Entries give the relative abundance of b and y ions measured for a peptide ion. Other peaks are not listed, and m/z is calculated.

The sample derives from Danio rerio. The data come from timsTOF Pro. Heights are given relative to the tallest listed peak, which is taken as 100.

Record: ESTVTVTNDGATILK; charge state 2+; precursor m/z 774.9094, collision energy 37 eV
    260.197=34 = y2
    318.130=41 = b3
    373.281=18 = y3
    417.198=41 = b4
    474.329=68 = y4
    518.246=35 = b5
    545.366=10 = y5
    602.387=24 = y6
    617.314=5 = b6
    717.414=21 = y7
    718.362=12 = b7
    831.457=53 = y8
    932.505=100 = y9
    947.432=10 = b9
    1004.453=10 = b10
    1031.573=32 = y10
    1132.621=48 = y11
    1176.538=23 = b12
    1231.689=16 = y12
    1332.737=13 = y13

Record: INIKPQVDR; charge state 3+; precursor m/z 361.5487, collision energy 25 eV
    228.134=6 = b2
    290.146=9 = y2
    307.666=3 = y5++
    371.714=5 = y6++
    389.214=10 = y3
    428.256=8 = y7++
    485.277=6 = y8++
    517.273=8 = y4
    614.326=100 = y5
    742.421=24 = y6
    855.505=3 = y7

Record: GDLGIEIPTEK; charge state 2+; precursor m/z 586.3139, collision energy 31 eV
    276.155=16 = y2
    286.140=21 = b3
    343.161=36 = b4
    377.203=19 = y3
    456.245=22 = b5
    474.256=100 = y4
    585.288=11 = b6
    587.340=24 = y5
    698.372=9 = b7
    716.383=56 = y6
    829.467=22 = y7
    886.488=18 = y8
    999.572=11 = y9

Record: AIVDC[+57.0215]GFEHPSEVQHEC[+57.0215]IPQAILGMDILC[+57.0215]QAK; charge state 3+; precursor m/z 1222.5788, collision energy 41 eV
    346.208=79 = y3
    506.239=73 = y4
    732.407=43 = y6
    779.410=64 = y14++
    998.420=98 = b17++
    1029.446=100 = b9
    1054.962=41 = b18++
    1126.499=68 = b10

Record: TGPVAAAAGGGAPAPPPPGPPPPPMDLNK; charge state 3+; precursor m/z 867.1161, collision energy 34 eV
    261.156=11 = y2
    374.240=25 = y3
    426.235=26 = b5
    456.236=30 = y8++
    489.267=7 = y4
    497.272=32 = b6
    504.763=37 = y9++
    553.289=27 = y10++
    568.309=48 = b7
    630.326=64 = y12++
    639.346=28 = b8
    678.853=23 = y13++
    696.367=6 = b9
    717.360=23 = y6
    727.379=49 = y14++
    775.905=100 = y15++
    810.410=14 = b11
    811.424=29 = y16++
    814.413=7 = y7
    859.950=34 = y17++
    881.448=14 = b12
    911.466=15 = y8
    923.980=31 = y19++
    952.490=23 = y20++
    978.500=14 = b13
    981.001=18 = y21++
    1008.518=20 = y9
    1016.520=30 = y22++
    1049.537=36 = b14
    1105.571=7 = y10
    1146.590=13 = b15
    1162.593=6 = y11
    1259.645=17 = y12
    1356.698=22 = y13

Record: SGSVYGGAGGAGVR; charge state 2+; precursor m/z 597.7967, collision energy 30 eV
    232.093=33 = b3
    331.161=41 = b4
    459.267=48 = y5
    494.225=27 = b5
    516.289=88 = y6
    551.246=16 = b6
    587.326=38 = y7
    644.347=100 = y8
    701.369=19 = y9
    864.385=31 = b11
    864.432=7 = y10
    963.501=34 = y11
    1050.533=7 = y12

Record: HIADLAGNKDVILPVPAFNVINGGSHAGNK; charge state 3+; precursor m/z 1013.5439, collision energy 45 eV
    251.150=11 = b2
    318.177=17 = y3
    322.187=11 = b3
    389.214=20 = y4
    437.214=43 = b4
    460.751=24 = b9++
    477.741=24 = y10++
    518.265=27 = b10++
    526.273=11 = y5
    527.275=18 = y11++
    550.298=35 = b5
    567.799=48 = b11++
    584.297=27 = y12++
    613.305=9 = y6
    621.336=36 = b6
    624.341=35 = b12++
    657.831=25 = y13++
    670.327=4 = y7
    678.357=9 = b7
    680.883=67 = b13++
    727.348=26 = y8
    729.409=66 = b14++
    741.876=100 = y15++
    778.943=83 = b15++
    792.400=22 = b8
    827.470=21 = b16++
    839.937=50 = y17++
    841.391=27 = y9
    862.988=23 = b17++
    896.479=28 = y18++
    920.495=19 = b9
    936.523=22 = b18++
    954.475=33 = y10
    993.544=20 = b19++
    1002.555=17 = y20++
    1035.522=9 = b10
    1043.078=18 = b20++
    1053.544=4 = y11
    1060.068=11 = y21++
    1099.620=22 = b21++
    1134.590=4 = b11
    1156.642=25 = b22++
    1167.587=7 = y12
    1209.648=12 = y24++
    1245.167=4 = y25++
    1247.674=12 = b12
    1257.179=16 = b25++
    1360.758=5 = b13
    1394.741=6 = y28++
    1482.745=11 = y15
    1556.880=5 = b15
    1678.866=5 = y17

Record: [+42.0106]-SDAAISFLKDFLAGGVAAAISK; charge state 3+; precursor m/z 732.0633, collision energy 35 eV
    234.145=15 = y2
    245.077=8 = b2
    316.114=26 = b3
    330.208=8 = y7++
    347.229=16 = y3
    358.719=7 = y8++
    387.151=100 = b4
    387.229=4 = y9++
    418.266=9 = y4
    422.748=14 = y10++
    479.290=8 = y11++
    488.261=10 = b9++
    489.303=24 = y5
    500.235=39 = b5
    545.774=15 = b10++
    560.340=51 = y6
    587.267=5 = b6
    619.309=11 = b11++
    659.409=26 = y7
    674.385=10 = y14++
    675.851=4 = b12++
    711.369=2 = b13++
    716.430=34 = y8
    730.927=10 = y15++
    734.336=6 = b7
    739.880=7 = b14++
    768.391=5 = b15++
    773.452=67 = y9
    804.461=14 = y16++
    844.489=51 = y10
    847.420=12 = b8
    847.977=30 = y17++
    853.443=2 = b17++
    888.962=4 = b18++
    904.519=11 = y18++
    924.481=2 = b19++
    940.038=8 = y19++
    957.573=2 = y11
    975.557=9 = y20++
    1090.542=23 = b10
    1104.641=2 = y12
    1219.668=5 = y13
    1237.610=10 = b11

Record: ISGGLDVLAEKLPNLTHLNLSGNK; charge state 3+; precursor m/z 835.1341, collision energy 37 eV
    315.166=53 = b4
    543.277=14 = b6
    632.336=36 = y6
    642.346=12 = b7
    654.357=74 = y12++
    745.420=27 = y7
    755.430=53 = b8
    826.467=21 = b9
    874.986=100 = y16++
    931.528=63 = y17++
    936.533=29 = b18++
    981.063=93 = y18++
    1038.576=40 = y19++
    1083.604=12 = b11
    1093.613=33 = b21++
    1095.118=74 = y20++
    1152.140=15 = y22++
    1195.656=33 = y23++
    1196.688=47 = b12
    1307.707=33 = y12

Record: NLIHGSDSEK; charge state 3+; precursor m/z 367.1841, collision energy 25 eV
    276.155=22 = y2
    311.638=5 = y6++
    363.187=27 = y3
    380.167=100 = y7++
    436.709=23 = y8++
    477.220=39 = b9++
    478.214=29 = y4
    565.246=14 = y5
    622.268=34 = y6
    759.327=14 = y7

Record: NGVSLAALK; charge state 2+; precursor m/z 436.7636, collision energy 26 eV
    260.197=16 = y2
    271.140=4 = b3
    331.234=16 = y3
    358.172=6 = b4
    402.271=62 = y4
    471.256=8 = b5
    515.355=25 = y5
    542.293=2 = b6
    602.387=100 = y6
    701.456=15 = y7
    758.477=17 = y8

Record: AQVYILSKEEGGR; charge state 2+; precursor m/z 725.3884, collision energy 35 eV
    289.162=22 = y3
    299.171=100 = b3
    418.204=8 = y4
    462.235=36 = b4
    547.247=19 = y5
    575.319=22 = b5
    675.342=7 = y6
    688.403=7 = b6
    762.374=43 = y7
    775.435=4 = b7
    875.458=52 = y8
    988.542=41 = y9
    1032.572=5 = b9
    1151.605=20 = y10
    1161.615=4 = b10
    1250.674=7 = y11

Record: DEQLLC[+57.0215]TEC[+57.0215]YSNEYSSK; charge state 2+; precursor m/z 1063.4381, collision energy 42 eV
    373.135=84 = b3
    484.240=45 = y4
    486.219=52 = b4
    599.304=100 = b5
    613.283=30 = y5
    727.326=14 = y6
    759.334=31 = b6
    814.358=16 = y7
    860.382=28 = b7
    989.424=16 = b8

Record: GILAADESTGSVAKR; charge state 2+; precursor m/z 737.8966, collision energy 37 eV
    284.197=72 = b3
    303.214=40 = y2
    355.234=55 = b4
    374.251=74 = y3
    426.271=19 = b5
    473.319=43 = y4
    541.298=45 = b6
    560.352=15 = y5
    617.373=48 = y6
    670.341=17 = b7
    718.421=75 = y7
    757.373=34 = b8
    805.453=100 = y8
    858.420=13 = b9
    915.442=23 = b10
    934.495=57 = y9
    1002.474=17 = b11
    1049.522=29 = y10
    1120.559=83 = y11
    1191.596=6 = y12
    1304.680=14 = y13